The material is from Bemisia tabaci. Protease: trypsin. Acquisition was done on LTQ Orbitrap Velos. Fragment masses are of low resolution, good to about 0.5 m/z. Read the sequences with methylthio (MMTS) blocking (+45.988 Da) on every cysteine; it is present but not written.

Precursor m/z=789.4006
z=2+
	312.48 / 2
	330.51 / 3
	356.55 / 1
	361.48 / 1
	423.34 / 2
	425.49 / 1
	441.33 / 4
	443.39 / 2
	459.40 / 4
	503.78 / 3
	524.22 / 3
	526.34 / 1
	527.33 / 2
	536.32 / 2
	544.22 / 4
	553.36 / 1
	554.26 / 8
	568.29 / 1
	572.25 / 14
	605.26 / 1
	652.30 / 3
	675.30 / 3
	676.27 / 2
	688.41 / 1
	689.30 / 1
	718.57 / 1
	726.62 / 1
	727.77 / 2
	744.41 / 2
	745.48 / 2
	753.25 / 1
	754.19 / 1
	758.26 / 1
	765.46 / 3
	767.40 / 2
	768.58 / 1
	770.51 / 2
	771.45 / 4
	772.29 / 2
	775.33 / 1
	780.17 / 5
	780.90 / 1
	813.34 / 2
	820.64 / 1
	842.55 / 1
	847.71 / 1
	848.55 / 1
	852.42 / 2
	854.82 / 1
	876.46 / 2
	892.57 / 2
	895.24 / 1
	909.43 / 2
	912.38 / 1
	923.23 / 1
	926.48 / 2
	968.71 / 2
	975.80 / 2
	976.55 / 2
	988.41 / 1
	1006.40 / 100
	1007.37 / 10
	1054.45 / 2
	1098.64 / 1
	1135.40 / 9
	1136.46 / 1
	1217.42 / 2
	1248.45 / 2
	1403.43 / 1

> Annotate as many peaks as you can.
524.22 y3 +YWR | 652.30 y4 +Q | 765.46 y5 +L | 909.43 y7 +GS | 1006.40 y8 +P | 503.78 y8²⁺ | 1135.40 y9 +E | 443.39 b4 | 572.25 b5 +E | 926.48 b9 | 554.26 b5-H2O | 544.22 a5 | 1007.37 y8 isotope | 1136.46 y9 isotope

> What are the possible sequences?
1. LSELEPGSLQYWR, very strong, 99%

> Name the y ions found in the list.
y3, y4, y5, y7, y8 and y9.

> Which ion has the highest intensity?
The peak at m/z 1006.40 is the ion y8, which here means the last 8 residues (PGSLQYWR), charge 1+.